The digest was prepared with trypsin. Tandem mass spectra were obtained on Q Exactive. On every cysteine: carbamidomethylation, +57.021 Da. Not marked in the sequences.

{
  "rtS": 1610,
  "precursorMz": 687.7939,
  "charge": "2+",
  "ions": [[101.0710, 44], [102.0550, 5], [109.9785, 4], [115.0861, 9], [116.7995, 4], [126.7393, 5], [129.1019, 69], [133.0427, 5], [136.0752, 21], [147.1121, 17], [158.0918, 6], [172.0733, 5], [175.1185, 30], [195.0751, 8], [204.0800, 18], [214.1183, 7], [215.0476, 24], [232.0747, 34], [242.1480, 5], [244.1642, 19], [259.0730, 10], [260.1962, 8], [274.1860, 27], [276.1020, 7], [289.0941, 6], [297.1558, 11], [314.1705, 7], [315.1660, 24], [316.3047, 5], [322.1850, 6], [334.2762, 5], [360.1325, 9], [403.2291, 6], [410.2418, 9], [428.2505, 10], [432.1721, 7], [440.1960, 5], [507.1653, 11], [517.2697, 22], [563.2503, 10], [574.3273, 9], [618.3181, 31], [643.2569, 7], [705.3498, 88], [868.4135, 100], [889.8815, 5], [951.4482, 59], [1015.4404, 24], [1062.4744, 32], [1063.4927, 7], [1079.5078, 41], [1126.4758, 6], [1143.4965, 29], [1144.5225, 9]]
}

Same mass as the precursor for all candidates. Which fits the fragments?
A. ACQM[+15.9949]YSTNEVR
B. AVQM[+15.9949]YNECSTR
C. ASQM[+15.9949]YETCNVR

A
Matched b and y ions per candidate: 12 for A, 1 for B and 2 for C.

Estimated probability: 99%
Fragment assignments: 101.07 Q immonium; 102.06 E immonium; 133.04 C(cam) immonium; 136.08 Y immonium; 158.09 y1-NH3; 175.12 y1; 204.08 a2; 232.07 b2; 274.19 y2; 276.10 internal QM[+15.9949]; 289.09 internal CQ; 360.13 b3; 403.23 y3; 432.17 internal STNE; 507.17 b4; 517.27 y4; 563.25 y9-H2O++; 618.32 y5; 705.35 y6; 868.41 y7; 951.45 y8-CH4SO; 1015.44 y8; 1079.51 y9-CH4SO; 1126.48 y9-NH3; 1143.50 y9